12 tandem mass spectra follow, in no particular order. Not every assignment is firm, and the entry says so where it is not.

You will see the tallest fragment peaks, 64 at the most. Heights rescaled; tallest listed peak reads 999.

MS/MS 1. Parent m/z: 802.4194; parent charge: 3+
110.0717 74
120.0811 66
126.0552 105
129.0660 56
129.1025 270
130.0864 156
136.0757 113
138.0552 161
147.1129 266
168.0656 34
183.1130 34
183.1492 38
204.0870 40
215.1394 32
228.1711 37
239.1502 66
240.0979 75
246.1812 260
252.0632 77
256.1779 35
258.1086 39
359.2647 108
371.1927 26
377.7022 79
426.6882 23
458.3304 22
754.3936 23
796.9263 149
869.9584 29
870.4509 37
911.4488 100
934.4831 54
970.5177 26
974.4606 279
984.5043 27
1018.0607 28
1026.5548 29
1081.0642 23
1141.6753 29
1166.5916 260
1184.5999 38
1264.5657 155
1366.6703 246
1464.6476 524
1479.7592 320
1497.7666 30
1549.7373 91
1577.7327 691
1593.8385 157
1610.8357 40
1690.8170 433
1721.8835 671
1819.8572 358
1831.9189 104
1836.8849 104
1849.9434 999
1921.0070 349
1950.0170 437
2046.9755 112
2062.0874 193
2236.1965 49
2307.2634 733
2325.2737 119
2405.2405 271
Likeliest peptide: VRS[Phospho]ESGRPLSDAEILEQVIVK (60%) / VRSES[Phospho]GRPLSDAEILEQVIVK (35%)
The site of the modification is ambiguous.
Ion assignments for the leading candidate:
* 147.1129 = y(1)
* 246.1812 = y(2)
* 359.2647 = y(3)
* 458.3304 = y(4)
* 1141.6753 = y(10)
* 256.1779 = b(2)
* 426.6882 = b(7)++
* 1264.5657 = b(11)
* 1464.6476 = b(13)
* 1577.7327 = b(14)
* 1690.8170 = b(15)
* 1819.8572 = b(16)
* 974.4606 = b(17)++
* 2046.9755 = b(18)
* 129.1025 = y(1)-H2O
* 130.0864 = y(1)-NH3
* 228.1711 = y(2)-H2O
* 1026.5548 = y(19)-H3PO4++
* 239.1502 = b(2)-NH3
* 120.0811 = b(2)-NH3++
* 754.3936 = b(7)-H3PO4
* 377.7022 = b(7)-H3PO4++
* 1166.5916 = b(11)-H3PO4
* 1366.6703 = b(13)-H3PO4
* 1479.7592 = b(14)-H3PO4
* 796.9263 = b(15)-H3PO4++
* 1721.8835 = b(16)-H3PO4
* 1849.9434 = b(17)-H3PO4
* 2062.0874 = b(19)-H3PO4
* 1549.7373 = a(14)
* 2405.2405 = prec
* 240.0979 = internal EQ-H2O
* 258.1086 = internal EQ
* 371.1927 = internal LEQ

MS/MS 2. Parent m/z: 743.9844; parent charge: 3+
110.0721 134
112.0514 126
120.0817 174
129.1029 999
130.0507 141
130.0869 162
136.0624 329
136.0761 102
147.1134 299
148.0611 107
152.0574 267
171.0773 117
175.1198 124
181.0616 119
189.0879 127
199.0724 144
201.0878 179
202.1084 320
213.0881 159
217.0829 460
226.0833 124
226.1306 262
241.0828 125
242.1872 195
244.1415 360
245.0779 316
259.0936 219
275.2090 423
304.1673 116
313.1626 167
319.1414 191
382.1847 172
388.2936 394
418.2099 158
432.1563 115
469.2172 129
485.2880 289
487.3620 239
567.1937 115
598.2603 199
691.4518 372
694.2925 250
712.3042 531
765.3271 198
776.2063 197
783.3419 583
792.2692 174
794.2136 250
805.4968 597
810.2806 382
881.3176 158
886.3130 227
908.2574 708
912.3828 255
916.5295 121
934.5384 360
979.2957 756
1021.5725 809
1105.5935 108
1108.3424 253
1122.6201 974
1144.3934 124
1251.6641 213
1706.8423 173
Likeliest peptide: RSS[Phospho]S[Phospho]SENAETSENGFVLKK (45%) / RS[Phospho]SS[Phospho]SENAETSENGFVLKK (20%) / RSS[Phospho]SS[Phospho]ENAETSENGFVLKK (15%) / RS[Phospho]SSS[Phospho]ENAETSENGFVLKK (5%)
The site of the modification is ambiguous.
Ion assignments for the leading candidate:
* 147.1134 = y(1)
* 275.2090 = y(2)
* 388.2936 = y(3)
* 487.3620 = y(4)
* 691.4518 = y(6)
* 805.4968 = y(7)
* 934.5384 = y(8)
* 1021.5725 = y(9)
* 1122.6201 = y(10)
* 1251.6641 = y(11)
* 244.1415 = b(2)
* 794.2136 = b(6)
* 908.2574 = b(7)
* 979.2957 = b(8)
* 1108.3424 = b(9)
* 129.1029 = y(1)-H2O
* 130.0869 = y(1)-NH3
* 916.5295 = y(8)-H2O
* 1105.5935 = y(10)-NH3
* 226.1306 = b(2)-H2O
* 313.1626 = b(3)-H3PO4
* 567.1937 = b(5)-H3PO4
* 776.2063 = b(6)-H2O
* 810.2806 = b(7)-H3PO4
* 881.3176 = b(8)-H3PO4
* 171.0773 = internal TS-H2O
* 189.0879 = internal TS
* 199.0724 = internal SE-H2O
* 201.0878 = internal AE
* 217.0829 = internal SE
* 242.1872 = internal LK
* 304.1673 = internal GFV
* 319.1414 = internal NGF
* 418.2099 = internal NGFV
* 120.0817 = immonium F

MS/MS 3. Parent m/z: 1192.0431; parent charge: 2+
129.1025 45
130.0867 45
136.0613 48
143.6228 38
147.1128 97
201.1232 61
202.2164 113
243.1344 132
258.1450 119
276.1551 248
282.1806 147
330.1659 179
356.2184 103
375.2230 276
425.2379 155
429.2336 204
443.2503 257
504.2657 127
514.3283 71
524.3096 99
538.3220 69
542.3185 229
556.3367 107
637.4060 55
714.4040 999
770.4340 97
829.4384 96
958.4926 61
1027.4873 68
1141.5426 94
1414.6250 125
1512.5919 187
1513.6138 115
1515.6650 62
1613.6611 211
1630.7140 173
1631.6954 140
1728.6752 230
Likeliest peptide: VSLELLDTGDTNS[Phospho]EDPLEVEK (95%)
Share of listed intensity explained: 80%
Ion assignments:
* 147.1128 = y(1)
* 276.1551 = y(2)
* 375.2230 = y(3)
* 504.2657 = y(4)
* 714.4040 = y(6)
* 829.4384 = y(7)
* 1613.6611 = y(14)
* 1728.6752 = y(15)
* 429.2336 = b(4)
* 542.3185 = b(5)
* 770.4340 = b(7)
* 129.1025 = y(1)-H2O
* 130.0867 = y(1)-NH3
* 258.1450 = y(2)-H2O
* 1027.4873 = y(9)-H3PO4
* 1141.5426 = y(10)-H3PO4
* 1414.6250 = y(13)-H3PO4
* 1515.6650 = y(14)-H3PO4
* 1630.7140 = y(15)-H3PO4
* 282.1806 = b(3)-H2O
* 524.3096 = b(5)-H2O
* 201.1232 = internal SL
* 243.1344 = internal LE
* 330.1659 = internal SLE
* 356.2184 = internal LEL
* 443.2503 = internal SLEL

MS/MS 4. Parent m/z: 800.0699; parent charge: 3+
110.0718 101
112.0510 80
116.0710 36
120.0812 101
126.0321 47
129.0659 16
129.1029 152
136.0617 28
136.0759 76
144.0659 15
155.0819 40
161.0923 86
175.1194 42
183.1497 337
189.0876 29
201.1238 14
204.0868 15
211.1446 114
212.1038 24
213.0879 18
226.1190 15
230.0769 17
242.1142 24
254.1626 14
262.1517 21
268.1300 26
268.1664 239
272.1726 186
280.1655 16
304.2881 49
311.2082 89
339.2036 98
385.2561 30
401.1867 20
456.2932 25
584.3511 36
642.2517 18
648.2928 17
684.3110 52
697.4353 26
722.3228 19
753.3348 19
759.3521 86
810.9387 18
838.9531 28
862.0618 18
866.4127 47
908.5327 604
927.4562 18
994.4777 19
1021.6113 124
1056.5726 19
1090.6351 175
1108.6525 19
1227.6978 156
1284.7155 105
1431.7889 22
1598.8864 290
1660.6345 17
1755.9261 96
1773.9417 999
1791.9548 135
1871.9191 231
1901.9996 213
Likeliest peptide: TSPLGAPGSTFGHS[Phospho]LPNLQAIPR (98%)
Share of listed intensity explained: 73%
Ion assignments:
* 175.1194 = y(1)
* 272.1726 = y(2)
* 385.2561 = y(3)
* 456.2932 = y(4)
* 584.3511 = y(5)
* 697.4353 = y(6)
* 908.5327 = y(8)
* 1021.6113 = y(9)
* 1871.9191 = y(17)
* 189.0876 = b(2)
* 254.1626 = y(2)-H2O
* 1090.6351 = y(10)-H3PO4
* 1227.6978 = y(11)-H3PO4
* 1284.7155 = y(12)-H3PO4
* 1431.7889 = y(13)-H3PO4
* 838.9531 = y(16)-H3PO4++
* 1773.9417 = y(17)-H3PO4
* 927.4562 = y(17)-H2O++
* 1901.9996 = y(19)-H3PO4
* 1056.5726 = y(21)-H3PO4++
* 268.1300 = b(3)-H2O
* 161.0923 = a(2)
* 129.0659 = internal GA
* 155.0819 = internal PG
* 183.1497 = internal PL-CO
* 211.1446 = internal PL
* 212.1038 = internal PN
* 226.1190 = internal GAP
* 242.1142 = internal PGS
* 268.1664 = internal PLG
* 339.2036 = internal PLGA
* 110.0718 = immonium H
* 120.0812 = immonium F

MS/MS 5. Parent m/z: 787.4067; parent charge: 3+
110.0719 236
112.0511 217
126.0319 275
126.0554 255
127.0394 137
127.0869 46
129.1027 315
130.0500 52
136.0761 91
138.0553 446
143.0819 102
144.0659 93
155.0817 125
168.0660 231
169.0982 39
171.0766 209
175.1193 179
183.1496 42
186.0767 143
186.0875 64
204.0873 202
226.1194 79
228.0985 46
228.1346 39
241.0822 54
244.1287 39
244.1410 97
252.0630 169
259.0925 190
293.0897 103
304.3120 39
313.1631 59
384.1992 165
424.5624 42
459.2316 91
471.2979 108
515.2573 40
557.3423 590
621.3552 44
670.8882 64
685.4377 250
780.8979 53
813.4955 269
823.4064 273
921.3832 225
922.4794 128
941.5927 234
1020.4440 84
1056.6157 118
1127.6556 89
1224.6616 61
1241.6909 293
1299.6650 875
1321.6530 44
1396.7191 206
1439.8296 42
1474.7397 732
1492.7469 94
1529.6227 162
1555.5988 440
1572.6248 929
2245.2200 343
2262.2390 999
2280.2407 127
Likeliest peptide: RSS[Phospho]APNLDVVNADKQKPALTR (90%) / RS[Phospho]SAPNLDVVNADKQKPALTR (5%)
The site of the modification is ambiguous.
Share of listed intensity explained: 27%
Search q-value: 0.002
Ion assignments for the leading candidate:
* 175.1193 = y(1)
* 557.3423 = y(5)
* 685.4377 = y(6)
* 813.4955 = y(7)
* 941.5927 = y(8)
* 471.2979 = y(8)++
* 1056.6157 = y(9)
* 1127.6556 = y(10)
* 1241.6909 = y(11)
* 621.3552 = y(11)++
* 670.8882 = y(12)++
* 1439.8296 = y(13)
* 244.1410 = b(2)
* 921.3832 = b(8)
* 1020.4440 = b(9)
* 1224.6616 = y(11)-NH3
* 313.1631 = b(3)-H3PO4
* 384.1992 = b(4)-H3PO4
* 823.4064 = b(8)-H3PO4
* 922.4794 = b(9)-H3PO4
* 1321.6530 = b(13)-H3PO4

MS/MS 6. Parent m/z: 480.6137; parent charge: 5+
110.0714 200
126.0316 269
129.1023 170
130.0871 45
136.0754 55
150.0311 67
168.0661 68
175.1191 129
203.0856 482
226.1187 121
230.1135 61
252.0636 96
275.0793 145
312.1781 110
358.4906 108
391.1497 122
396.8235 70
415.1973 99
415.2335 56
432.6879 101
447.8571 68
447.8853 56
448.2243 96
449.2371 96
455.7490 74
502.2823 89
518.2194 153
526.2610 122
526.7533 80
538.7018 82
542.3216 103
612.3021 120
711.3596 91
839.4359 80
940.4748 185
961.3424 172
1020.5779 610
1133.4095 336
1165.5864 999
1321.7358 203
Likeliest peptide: HANRNSS[Phospho]DNGTPQTQVYHHR (50%) / HANRNS[Phospho]SDNGTPQTQVYHHR (50%)
The site of the modification is ambiguous.
Ion assignments for the leading candidate:
* 175.1191 = y(1)
* 312.1781 = y(2)
* 449.2371 = y(3)
* 612.3021 = y(4)
* 839.4359 = y(6)
* 940.4748 = y(7)
* 1165.5864 = y(9)
* 538.7018 = b(9)++
* 1133.4095 = b(10)
* 526.2610 = y(8)-NH3++
* 432.6879 = b(8)-H3PO4++
* 518.2194 = b(10)-H3PO4++
* 226.1187 = internal PQ
* 230.1135 = internal QT
* 110.0714 = immonium H
* 136.0754 = immonium Y

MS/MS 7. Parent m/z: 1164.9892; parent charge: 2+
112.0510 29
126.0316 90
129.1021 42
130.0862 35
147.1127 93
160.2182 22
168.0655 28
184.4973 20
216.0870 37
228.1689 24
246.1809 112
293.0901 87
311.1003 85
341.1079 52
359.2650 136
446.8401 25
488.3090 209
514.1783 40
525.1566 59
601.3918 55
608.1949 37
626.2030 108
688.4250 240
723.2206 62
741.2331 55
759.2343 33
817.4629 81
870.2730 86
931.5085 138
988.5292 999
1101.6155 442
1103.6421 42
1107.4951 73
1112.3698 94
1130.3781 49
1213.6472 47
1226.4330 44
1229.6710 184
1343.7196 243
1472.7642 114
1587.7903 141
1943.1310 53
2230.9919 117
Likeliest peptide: ENDS[Phospho]DTDENQLGNESIELVK (85%) / ENDSDT[Phospho]DENQLGNESIELVK (10%)
The site of the modification is ambiguous.
Share of listed intensity explained: 72%
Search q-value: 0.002
Ion assignments for the leading candidate:
* 147.1127 = y(1)
* 246.1809 = y(2)
* 359.2650 = y(3)
* 488.3090 = y(4)
* 601.3918 = y(5)
* 688.4250 = y(6)
* 817.4629 = y(7)
* 931.5085 = y(8)
* 988.5292 = y(9)
* 1101.6155 = y(10)
* 1229.6710 = y(11)
* 1343.7196 = y(12)
* 1472.7642 = y(13)
* 1587.7903 = y(14)
* 129.1021 = y(1)-H2O
* 130.0862 = y(1)-NH3
* 228.1689 = y(2)-H2O
* 341.1079 = b(3)-H2O
* 759.2343 = b(7)-H3PO4
* 1130.3781 = b(10)-H3PO4

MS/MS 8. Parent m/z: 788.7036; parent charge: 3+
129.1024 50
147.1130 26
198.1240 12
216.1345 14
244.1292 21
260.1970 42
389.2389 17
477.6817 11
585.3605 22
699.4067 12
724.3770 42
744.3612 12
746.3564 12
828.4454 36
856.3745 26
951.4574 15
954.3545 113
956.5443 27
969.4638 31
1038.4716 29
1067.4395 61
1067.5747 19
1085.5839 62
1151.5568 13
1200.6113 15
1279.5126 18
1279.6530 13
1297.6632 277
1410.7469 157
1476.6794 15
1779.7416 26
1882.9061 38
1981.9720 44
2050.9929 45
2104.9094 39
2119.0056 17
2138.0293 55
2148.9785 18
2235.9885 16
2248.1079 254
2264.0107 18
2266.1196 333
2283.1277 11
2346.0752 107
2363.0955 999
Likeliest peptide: KSS[Phospho]VNENDLPDEKENPVELK (95%) / KS[Phospho]SVNENDLPDEKENPVELK (5%)
The site of the modification is ambiguous.
Share of listed intensity explained: 41%
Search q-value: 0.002
Ion assignments for the leading candidate:
* 147.1130 = y(1)
* 260.1970 = y(2)
* 389.2389 = y(3)
* 585.3605 = y(5)
* 699.4067 = y(6)
* 828.4454 = y(7)
* 956.5443 = y(8)
* 1085.5839 = y(9)
* 1200.6113 = y(10)
* 1297.6632 = y(11)
* 1410.7469 = y(12)
* 1882.9061 = y(16)
* 1981.9720 = y(17)
* 2148.9785 = y(18)
* 2235.9885 = y(19)
* 216.1345 = b(2)
* 954.3545 = b(8)
* 477.6817 = b(8)++
* 1067.4395 = b(9)
* 1279.5126 = b(11)
* 1779.7416 = b(15)
* 2104.9094 = b(18)
* 129.1024 = y(1)-H2O
* 1067.5747 = y(9)-H2O
* 1279.6530 = y(11)-H2O
* 2050.9929 = y(18)-H3PO4
* 2138.0293 = y(19)-H3PO4
* 198.1240 = b(2)-H2O
* 856.3745 = b(8)-H3PO4
* 969.4638 = b(9)-H3PO4

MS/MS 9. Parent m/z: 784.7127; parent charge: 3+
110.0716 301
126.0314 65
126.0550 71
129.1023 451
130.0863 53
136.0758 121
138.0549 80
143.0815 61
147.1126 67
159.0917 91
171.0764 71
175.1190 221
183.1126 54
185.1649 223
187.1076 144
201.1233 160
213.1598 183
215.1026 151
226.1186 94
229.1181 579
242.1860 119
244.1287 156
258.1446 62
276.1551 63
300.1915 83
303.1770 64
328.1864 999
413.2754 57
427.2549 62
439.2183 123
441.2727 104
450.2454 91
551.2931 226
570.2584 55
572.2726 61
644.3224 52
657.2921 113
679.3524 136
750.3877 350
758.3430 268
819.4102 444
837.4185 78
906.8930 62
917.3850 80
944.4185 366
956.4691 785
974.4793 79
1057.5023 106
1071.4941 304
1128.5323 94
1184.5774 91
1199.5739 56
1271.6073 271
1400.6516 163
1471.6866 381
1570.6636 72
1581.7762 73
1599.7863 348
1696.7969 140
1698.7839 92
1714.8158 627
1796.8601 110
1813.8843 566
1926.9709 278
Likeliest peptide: IDVLVDKAESLDHS[Phospho]AQTFQR (99%)
Share of listed intensity explained: 72%
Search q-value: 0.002
Ion assignments:
* 175.1190 = y(1)
* 303.1770 = y(2)
* 450.2454 = y(3)
* 551.2931 = y(4)
* 679.3524 = y(5)
* 750.3877 = y(6)
* 917.3850 = y(7)
* 906.8930 = y(15)++
* 229.1181 = b(2)
* 328.1864 = b(3)
* 441.2727 = b(4)
* 819.4102 = y(7)-H3PO4
* 956.4691 = y(8)-H3PO4
* 1071.4941 = y(9)-H3PO4
* 1184.5774 = y(10)-H3PO4
* 1271.6073 = y(11)-H3PO4
* 1400.6516 = y(12)-H3PO4
* 1471.6866 = y(13)-H3PO4
* 1599.7863 = y(14)-H3PO4
* 1714.8158 = y(15)-H3PO4
* 1813.8843 = y(16)-H3PO4
* 1926.9709 = y(17)-H3PO4
* 201.1233 = a(2)
* 300.1915 = a(3)
* 413.2754 = a(4)
* 185.1649 = internal VL-CO
* 187.1076 = internal DV-CO
* 213.1598 = internal VL
* 215.1026 = internal DV
* 244.1287 = internal DK
* 427.2549 = internal DVLV
* 110.0716 = immonium H

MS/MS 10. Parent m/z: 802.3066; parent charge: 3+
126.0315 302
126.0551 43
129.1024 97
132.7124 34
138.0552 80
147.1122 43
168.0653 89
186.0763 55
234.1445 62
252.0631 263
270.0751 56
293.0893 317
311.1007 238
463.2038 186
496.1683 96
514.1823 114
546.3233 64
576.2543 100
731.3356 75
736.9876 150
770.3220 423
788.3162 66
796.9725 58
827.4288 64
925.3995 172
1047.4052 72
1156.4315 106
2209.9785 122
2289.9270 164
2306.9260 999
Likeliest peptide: KDEDGEGGPSDS[Phospho]PEPDS[Phospho]PSKSK (70%) / KDEDGEGGPS[Phospho]DSPEPDS[Phospho]PSKSK (20%)
The site of the modification is ambiguous.
Ion assignments for the leading candidate:
* 147.1122 = y(1)
* 234.1445 = y(2)
* 546.3233 = y(5)
* 925.3995 = y(8)
* 463.2038 = y(8)++
* 576.2543 = y(10)++
* 129.1024 = y(1)-H2O
* 827.4288 = y(8)-H3PO4
* 1156.4315 = b(12)-H3PO4

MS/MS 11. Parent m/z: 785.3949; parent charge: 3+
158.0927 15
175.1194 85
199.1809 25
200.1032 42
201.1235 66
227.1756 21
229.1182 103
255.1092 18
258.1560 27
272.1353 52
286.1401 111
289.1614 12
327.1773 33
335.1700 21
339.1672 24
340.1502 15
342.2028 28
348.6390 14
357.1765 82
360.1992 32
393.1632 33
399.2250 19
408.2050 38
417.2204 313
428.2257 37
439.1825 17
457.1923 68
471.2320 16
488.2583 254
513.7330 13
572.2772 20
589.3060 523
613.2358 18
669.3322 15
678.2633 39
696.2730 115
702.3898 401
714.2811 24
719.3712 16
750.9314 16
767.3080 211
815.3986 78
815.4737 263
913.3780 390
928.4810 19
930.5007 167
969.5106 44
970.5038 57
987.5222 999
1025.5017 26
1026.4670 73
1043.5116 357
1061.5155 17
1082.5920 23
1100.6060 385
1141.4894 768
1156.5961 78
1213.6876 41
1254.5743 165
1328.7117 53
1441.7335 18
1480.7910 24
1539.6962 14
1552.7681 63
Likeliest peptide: RTS[Phospho]TSTAQIDIIGDLLTAGANR (65%) / RTST[Phospho]STAQIDIIGDLLTAGANR (20%) / RTSTS[Phospho]TAQIDIIGDLLTAGANR (10%)
The site of the modification is ambiguous.
Ion assignments for the leading candidate:
* 175.1194 = y(1)
* 289.1614 = y(2)
* 360.1992 = y(3)
* 417.2204 = y(4)
* 488.2583 = y(5)
* 589.3060 = y(6)
* 702.3898 = y(7)
* 815.4737 = y(8)
* 930.5007 = y(9)
* 987.5222 = y(10)
* 1100.6060 = y(11)
* 1213.6876 = y(12)
* 1328.7117 = y(13)
* 258.1560 = b(2)
* 613.2358 = b(5)
* 714.2811 = b(6)
* 393.1632 = b(7)++
* 913.3780 = b(8)
* 457.1923 = b(8)++
* 1026.4670 = b(9)
* 513.7330 = b(9)++
* 1141.4894 = b(10)
* 1254.5743 = b(11)
* 1539.6962 = b(14)
* 158.0927 = y(1)-NH3
* 272.1353 = y(2)-NH3
* 471.2320 = y(5)-NH3
* 572.2772 = y(6)-NH3
* 969.5106 = y(10)-H2O
* 970.5038 = y(10)-NH3
* 1082.5920 = y(11)-H2O
* 327.1773 = b(3)-H3PO4
* 428.2257 = b(4)-H3PO4
* 696.2730 = b(6)-H2O
* 348.6390 = b(6)-H2O++
* 767.3080 = b(7)-H2O
* 815.3986 = b(8)-H3PO4
* 408.2050 = b(8)-H3PO4++
* 928.4810 = b(9)-H3PO4
* 1043.5116 = b(10)-H3PO4
* 1156.5961 = b(11)-H3PO4
* 1441.7335 = b(14)-H3PO4
* 199.1809 = internal II-CO
* 200.1032 = internal AQ
* 201.1235 = internal ID-CO
* 227.1756 = internal II
* 229.1182 = internal ID
* 286.1401 = internal IGD
* 342.2028 = internal IDI
* 357.1765 = internal QID
* 399.2250 = internal DIIG

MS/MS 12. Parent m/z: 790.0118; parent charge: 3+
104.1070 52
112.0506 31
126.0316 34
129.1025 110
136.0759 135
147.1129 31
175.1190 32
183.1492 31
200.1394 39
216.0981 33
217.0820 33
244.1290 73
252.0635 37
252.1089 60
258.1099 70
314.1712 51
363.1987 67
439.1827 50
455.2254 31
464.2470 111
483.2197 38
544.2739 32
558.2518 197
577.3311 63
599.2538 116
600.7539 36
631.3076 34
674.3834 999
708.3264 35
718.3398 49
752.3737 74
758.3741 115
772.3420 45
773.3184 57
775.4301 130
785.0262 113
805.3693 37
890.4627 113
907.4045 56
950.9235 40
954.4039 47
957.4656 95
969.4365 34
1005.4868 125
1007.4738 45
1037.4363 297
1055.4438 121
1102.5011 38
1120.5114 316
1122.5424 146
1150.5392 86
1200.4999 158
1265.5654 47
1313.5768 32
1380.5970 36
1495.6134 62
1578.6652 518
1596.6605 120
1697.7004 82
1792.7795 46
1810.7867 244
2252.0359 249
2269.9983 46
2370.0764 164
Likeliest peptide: AKESQSSSYS[Phospho]IDDDTPLTSTR (95%)
Share of listed intensity explained: 41%
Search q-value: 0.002
Ion assignments:
* 175.1190 = y(1)
* 363.1987 = y(3)
* 464.2470 = y(4)
* 577.3311 = y(5)
* 674.3834 = y(6)
* 775.4301 = y(7)
* 890.4627 = y(8)
* 1005.4868 = y(9)
* 1120.5114 = y(10)
* 200.1394 = b(2)
* 544.2739 = b(5)
* 631.3076 = b(6)
* 718.3398 = b(7)
* 805.3693 = b(8)
* 1102.5011 = y(10)-H2O
* 1150.5392 = b(11)-H3PO4
* 1265.5654 = b(12)-H3PO4
* 1380.5970 = b(13)-H3PO4
* 1495.6134 = b(14)-H3PO4
* 1596.6605 = b(15)-H3PO4
* 216.0981 = internal SQ
* 217.0820 = internal ES
* 136.0759 = immonium Y

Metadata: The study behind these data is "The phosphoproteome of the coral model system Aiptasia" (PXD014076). Origin (species): Exaiptasia diaphana. Protease: trypsin. Charge deconvolution was applied to those fragments whose charge was readable.